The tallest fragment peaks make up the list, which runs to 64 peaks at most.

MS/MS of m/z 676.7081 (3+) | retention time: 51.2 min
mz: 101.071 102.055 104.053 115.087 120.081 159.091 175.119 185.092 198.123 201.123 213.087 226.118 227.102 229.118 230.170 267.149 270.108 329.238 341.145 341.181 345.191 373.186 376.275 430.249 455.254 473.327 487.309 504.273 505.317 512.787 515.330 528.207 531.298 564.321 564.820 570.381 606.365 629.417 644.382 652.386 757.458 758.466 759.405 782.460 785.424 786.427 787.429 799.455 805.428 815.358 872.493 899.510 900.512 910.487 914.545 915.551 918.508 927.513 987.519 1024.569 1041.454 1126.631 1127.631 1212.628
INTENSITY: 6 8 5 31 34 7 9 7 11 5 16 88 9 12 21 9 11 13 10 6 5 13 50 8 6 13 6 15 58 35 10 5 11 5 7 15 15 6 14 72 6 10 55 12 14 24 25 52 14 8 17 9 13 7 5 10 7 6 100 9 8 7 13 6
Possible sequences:
  (tmt)-QLVPDPWEDITEK(tmt) - 0.90
PTMs: a TMT 6/10/11-plex tag on the N-terminus and a TMT 6/10/11-plex tag on K13
Formula: C87[13C]8H148N18[15N]2O28
Theoretical neutral mass: 2027.0981 Da
Precursor error: +2.2 ppm
Bond coverage: 5 of 12
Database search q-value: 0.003
From protein: Small ribosomal subunit protein bS1 (DQK91_03295, A0A6P1ZKT8)
Location: 277-289
Organism: Oceanidesulfovibrio marinus
Peak labels: imm(Q) = 101.071, imm(E) = 102.055, imm(W) = 159.091, whole tag = 230.170, y1 = 376.275, y2-H2O = 487.309, y2 = 505.317, b3 = 570.381, y3 = 606.365, b5 = 782.460

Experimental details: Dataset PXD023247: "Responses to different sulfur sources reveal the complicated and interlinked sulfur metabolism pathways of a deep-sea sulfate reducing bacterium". The sample under study is from Oceanidesulfovibrio marinus. Sample details: run type: fraction series; strain: CS1; material: cells. Proteins were proteolysed with trypsin. Fragmentation was carried out by HCD, with Q Exactive Plus as the instrument.